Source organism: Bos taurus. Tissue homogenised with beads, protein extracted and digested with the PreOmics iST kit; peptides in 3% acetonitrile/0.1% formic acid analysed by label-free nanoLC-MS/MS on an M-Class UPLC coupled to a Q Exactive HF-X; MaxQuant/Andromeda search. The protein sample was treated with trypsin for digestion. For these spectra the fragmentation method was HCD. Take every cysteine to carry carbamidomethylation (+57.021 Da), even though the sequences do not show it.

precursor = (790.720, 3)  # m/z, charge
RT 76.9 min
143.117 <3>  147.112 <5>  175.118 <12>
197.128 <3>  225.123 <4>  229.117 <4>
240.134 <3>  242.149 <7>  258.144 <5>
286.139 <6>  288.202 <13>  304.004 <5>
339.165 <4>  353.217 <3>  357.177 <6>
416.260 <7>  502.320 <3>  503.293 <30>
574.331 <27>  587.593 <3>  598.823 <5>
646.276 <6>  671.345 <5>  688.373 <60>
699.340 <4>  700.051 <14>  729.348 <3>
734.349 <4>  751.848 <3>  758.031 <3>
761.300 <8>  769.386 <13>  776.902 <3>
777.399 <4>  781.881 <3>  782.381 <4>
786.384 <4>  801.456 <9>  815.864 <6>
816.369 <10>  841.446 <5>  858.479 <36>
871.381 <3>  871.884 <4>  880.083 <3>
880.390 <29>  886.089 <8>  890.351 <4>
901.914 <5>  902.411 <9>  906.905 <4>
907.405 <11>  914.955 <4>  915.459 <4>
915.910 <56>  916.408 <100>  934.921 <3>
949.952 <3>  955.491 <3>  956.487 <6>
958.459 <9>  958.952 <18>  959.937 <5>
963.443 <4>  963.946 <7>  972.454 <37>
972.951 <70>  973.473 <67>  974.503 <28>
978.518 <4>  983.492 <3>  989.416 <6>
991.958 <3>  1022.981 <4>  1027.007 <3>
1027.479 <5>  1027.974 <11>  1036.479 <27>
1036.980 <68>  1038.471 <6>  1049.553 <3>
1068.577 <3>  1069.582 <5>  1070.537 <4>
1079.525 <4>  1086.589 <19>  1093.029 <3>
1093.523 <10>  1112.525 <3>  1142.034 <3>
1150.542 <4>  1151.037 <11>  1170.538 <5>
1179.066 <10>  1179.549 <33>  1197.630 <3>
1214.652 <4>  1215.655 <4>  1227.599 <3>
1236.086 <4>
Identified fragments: 147.112 (y1), 502.320 (y4), 671.345 (y10^2), 776.902 (y12^2), 914.955 (y14^2), 983.492 (y15^2), 1027.007 (y16^2), 934.921 (b15^2), 1112.525 (b18^2), 258.144 (y2-H2O), 143.117 (a2), 769.386 (prec-CH4SO^3), 777.399 (y12^2+i), 915.459 (y14^2+i)
Matches:
1. VAM[+15.9949]SHFEPNEYIRYDLLEK (very likely, 90%)
PTMs: oxidation on M3 | Molecular formula: C107H160N26O33S | From protein: Aconitate hydratase, mitochondrial (ACO2, P20004) | Precursor neutral mass: 2369.138 Da